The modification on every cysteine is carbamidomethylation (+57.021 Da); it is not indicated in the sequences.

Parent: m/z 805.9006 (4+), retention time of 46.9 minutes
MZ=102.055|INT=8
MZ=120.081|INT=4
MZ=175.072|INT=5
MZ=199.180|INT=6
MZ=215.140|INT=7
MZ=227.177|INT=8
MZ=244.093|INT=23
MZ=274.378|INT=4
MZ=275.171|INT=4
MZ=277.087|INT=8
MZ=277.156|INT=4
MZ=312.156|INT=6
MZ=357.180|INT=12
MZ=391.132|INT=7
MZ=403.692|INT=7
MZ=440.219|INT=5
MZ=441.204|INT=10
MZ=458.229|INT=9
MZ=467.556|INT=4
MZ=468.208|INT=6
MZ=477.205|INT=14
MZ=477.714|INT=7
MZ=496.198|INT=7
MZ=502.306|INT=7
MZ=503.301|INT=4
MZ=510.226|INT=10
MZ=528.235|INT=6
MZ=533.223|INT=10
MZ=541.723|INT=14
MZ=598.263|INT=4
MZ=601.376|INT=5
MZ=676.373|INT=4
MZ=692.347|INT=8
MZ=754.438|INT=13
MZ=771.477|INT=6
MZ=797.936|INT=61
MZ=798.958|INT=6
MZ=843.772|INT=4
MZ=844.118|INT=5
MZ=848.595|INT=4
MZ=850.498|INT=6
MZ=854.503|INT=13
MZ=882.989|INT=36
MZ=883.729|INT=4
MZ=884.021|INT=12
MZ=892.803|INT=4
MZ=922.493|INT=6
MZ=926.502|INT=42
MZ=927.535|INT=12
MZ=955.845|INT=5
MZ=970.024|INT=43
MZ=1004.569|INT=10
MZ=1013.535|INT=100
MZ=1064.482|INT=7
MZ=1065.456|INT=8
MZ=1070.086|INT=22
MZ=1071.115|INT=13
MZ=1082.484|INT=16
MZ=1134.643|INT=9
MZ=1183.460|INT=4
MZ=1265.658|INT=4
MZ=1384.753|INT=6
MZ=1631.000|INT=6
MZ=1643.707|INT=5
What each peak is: 275.171 is y3 +GAK, 502.306 is y6 +GAV, 601.376 is y7 +V, 771.477 is y9 +AV, 797.936 is y17++, 882.989 is y19++ +GI, 926.502 is y20++ +S, 970.024 is y21++ +S, 1013.535 is y22++ +S, 1070.086 is y23++ +L, 843.772 is y26+++ +NM[+15.9949]E, 892.803 is y27+++ +F, 244.093 is b2 +QD, 357.180 is b3 +L, 458.229 is b4 +T, 754.438 is y9-NH3, 440.219 is b4-H2O, 441.204 is b4-NH3, 528.235 is b5-NH3, 175.072 is int SS, 215.140 is int LT, 277.087 is int M[+15.9949]E, 391.132 is int NM[+15.9949]E, 477.205 is int M[+15.9949]ELS, 102.055 is Imm-E, 120.081 is Imm-F
Leading candidate: QDLTSFNM[+15.9949]ELSSSGISADLSRGHAVVGAVGAK, probability 90%
Modifications: oxidation on M8
Elemental formula: C135H222N40O49S
Precursor error: -3.0 ppm
Explained intensity: 63%
Backbone bonds with an ion: 15 of 31
From protein: Integrin alpha-L (ITGAL, P20701)
Residues: 340-371
Taxon: Homo sapiens

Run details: Species: Homo sapiens. Digestion of the proteins employed trypsin. Ion dissociation was performed by HCD.